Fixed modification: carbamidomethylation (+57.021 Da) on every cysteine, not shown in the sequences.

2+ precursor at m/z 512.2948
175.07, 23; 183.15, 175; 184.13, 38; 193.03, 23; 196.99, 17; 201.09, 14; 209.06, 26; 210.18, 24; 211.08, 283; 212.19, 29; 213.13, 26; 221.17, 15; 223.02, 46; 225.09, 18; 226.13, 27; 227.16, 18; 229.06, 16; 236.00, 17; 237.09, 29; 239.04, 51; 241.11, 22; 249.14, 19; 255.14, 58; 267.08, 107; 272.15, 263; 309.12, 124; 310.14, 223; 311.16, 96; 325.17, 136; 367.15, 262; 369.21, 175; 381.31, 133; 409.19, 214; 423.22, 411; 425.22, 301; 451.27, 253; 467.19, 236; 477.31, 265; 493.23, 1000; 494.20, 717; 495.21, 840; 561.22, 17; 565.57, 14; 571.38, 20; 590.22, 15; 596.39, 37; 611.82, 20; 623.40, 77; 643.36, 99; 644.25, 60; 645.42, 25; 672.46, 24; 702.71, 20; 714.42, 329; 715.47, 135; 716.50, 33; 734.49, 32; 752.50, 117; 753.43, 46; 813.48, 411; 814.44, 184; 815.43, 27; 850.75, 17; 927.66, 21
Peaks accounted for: [(175.07, "y1+ +R"), (272.15, "y2+ +P"), (643.36, "y5+ +ELE"), (714.42, "y6+ +A"), (813.48, "y7+ +V"), (211.08, "b2+ +PL"), (310.14, "b3+ +V"), (381.31, "b4+ +A"), (623.40, "b6+ +EL"), (752.50, "b7+ +E"), (255.14, "y2-NH3+"), (193.03, "b2-H2O+"), (734.49, "b7-H2O+"), (183.15, "a2+"), (715.47, "y6+ iso1"), (753.43, "b7+ iso1"), (814.44, "y7+ iso1")]
Sequences that fit:
#1 PLVAELEPR, probability 99%
Chemical formula: C46H78N12O14 | Mass error: -1.0 ppm | Cleavages seen: 6 of 8 | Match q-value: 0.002 | Specificity: one end was not made by the enzyme

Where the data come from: The sample is from Populus tremula x Populus alba. Cleavage enzyme: trypsin. Tandem mass spectra were obtained on LTQ Orbitrap Velos. The fragment scans are low resolution (about ±0.5 m/z).